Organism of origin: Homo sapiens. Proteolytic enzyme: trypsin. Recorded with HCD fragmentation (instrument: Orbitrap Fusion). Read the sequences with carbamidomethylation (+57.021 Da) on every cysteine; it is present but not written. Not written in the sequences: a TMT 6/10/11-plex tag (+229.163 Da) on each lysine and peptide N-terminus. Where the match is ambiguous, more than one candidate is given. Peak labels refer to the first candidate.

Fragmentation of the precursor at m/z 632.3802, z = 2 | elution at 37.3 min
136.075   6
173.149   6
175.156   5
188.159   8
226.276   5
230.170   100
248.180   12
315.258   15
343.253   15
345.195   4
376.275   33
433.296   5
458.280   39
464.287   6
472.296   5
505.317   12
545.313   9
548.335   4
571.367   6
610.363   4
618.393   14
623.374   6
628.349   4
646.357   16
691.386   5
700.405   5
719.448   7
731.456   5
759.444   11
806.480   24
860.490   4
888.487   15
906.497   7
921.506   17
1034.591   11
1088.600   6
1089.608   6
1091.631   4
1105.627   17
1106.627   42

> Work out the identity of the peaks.
376.275 y1 +K | 505.317 y2 +E | 719.448 y4 +TL | 806.480 y5 +S | 921.506 y6 +D | 343.253 b1 +L | 458.280 b2 +D | 545.313 b3 +S | 646.357 b4 +T | 759.444 b5 +L | 888.487 b6 +E | 628.349 b4-H2O | 315.258 a1 | 860.490 a6 | 623.374 p-H2O++ | 230.170 tag ion

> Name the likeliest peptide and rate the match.
LDSTLEK
ID confidence: very high

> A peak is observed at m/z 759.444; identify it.
The identity of the m/z 759.444 peak is b5: the first 5 residues (LDSTL), charge 1+.

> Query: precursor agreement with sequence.
Theoretical m/z = 632.3817, thus error = -2.3 ppm.

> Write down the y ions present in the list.
y1, y2, y4, y5 and y6.

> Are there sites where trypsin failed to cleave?
None present.